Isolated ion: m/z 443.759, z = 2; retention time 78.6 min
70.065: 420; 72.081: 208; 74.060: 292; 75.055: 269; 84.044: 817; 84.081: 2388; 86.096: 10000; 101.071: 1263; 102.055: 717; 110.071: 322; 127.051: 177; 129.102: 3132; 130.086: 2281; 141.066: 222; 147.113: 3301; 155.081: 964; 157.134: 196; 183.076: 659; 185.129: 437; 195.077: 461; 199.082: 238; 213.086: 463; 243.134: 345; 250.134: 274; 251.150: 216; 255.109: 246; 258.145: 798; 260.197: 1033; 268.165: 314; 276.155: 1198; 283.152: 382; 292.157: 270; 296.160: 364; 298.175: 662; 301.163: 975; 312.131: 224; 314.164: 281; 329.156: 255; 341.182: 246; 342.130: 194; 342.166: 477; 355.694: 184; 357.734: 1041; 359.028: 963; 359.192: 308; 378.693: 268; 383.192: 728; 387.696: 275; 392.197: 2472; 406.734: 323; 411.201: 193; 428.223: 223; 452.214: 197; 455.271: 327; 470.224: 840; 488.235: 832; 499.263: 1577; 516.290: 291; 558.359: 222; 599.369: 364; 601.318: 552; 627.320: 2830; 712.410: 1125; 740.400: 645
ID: (+57.02)-DRVAQIK [uncertain, 50%] or D(+57.02)RVAQIK [outside chance, 35%]
Positional isomers that this scan does not fully resolve.
Source protein: Chaperonin GroEL (groEL, P42383); Location: 343-349; Protein's organism: Helicobacter pylori
Ions assigned (first sequence): 72.081: imm. V; 84.044: imm. Q-NH3; 84.081: imm. K-NH3; 86.096: imm. L/I; 101.071: imm. Q; 129.102: y(1)-H2O; 130.086: y(1)-NH3; 147.113: y(1); 250.134: b(4) 2+; 260.197: y(2); 301.163: a(2); 312.131: b(2)-NH3; 314.164: b(5) 2+; 329.156: b(2); 357.734: y(6) 2+; 411.201: b(3)-NH3; 428.223: b(3); 455.271: internal-RVAQ; 499.263: b(4); 558.359: y(5); 627.320: b(5); 712.410: a(6); 740.400: b(6)

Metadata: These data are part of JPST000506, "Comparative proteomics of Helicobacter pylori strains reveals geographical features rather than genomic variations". Conditions of this sample: organism: Helicobacter pylori. The proteins underwent trypsin digestion.